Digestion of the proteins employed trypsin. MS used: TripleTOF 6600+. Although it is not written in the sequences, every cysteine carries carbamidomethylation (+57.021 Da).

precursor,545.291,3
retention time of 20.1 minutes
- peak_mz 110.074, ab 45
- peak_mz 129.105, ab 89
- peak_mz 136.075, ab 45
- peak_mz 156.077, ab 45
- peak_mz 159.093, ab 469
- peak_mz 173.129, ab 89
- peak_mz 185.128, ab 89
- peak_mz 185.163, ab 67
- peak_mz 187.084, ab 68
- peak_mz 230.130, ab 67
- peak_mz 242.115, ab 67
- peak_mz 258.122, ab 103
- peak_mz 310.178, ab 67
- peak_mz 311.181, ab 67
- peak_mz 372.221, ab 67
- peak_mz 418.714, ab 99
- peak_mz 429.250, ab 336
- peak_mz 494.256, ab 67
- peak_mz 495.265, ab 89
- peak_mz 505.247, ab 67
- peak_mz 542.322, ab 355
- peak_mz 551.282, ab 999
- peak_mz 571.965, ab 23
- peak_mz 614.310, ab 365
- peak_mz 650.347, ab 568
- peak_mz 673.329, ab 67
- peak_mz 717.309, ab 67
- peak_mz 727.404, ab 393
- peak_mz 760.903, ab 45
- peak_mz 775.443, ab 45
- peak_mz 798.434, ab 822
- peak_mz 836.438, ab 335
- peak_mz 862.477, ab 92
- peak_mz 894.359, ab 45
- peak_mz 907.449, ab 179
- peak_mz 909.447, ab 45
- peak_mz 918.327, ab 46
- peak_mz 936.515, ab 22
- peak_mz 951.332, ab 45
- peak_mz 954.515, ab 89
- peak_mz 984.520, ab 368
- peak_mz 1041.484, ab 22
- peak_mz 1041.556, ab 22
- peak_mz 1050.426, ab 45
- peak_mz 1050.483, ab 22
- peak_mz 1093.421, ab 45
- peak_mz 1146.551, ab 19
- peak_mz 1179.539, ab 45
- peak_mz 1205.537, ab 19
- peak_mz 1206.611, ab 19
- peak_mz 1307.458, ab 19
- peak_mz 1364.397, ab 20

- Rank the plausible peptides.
  KVEEAGIAWVGPSYK (0.99)

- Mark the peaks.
  - y2, 310.18
- y4, 494.26
- y5, 551.28
- y6, 650.35
- y7, 836.44
- y7++, 418.71
- y8, 907.45
- b6, 614.31
- b7, 727.40
- b8, 798.43
- b9, 984.52
- IA internal, 185.13
- AW-CO internal, 230.13
- GPS internal, 242.12
- AW internal, 258.12
- immonium Y, 136.08
- immonium W, 159.09

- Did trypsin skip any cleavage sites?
  Cleavage did not occur after K1; the total is 1.

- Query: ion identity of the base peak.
  You are looking at y5 at m/z 551.282, which corresponds to the last 5 residues (GPSYK), charge 1+.

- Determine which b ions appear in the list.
  b6, b7, b8 and b9.

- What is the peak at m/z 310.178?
  m/z 310.178 is assigned as y2, that is, the last 2 residues (YK), charge 1+.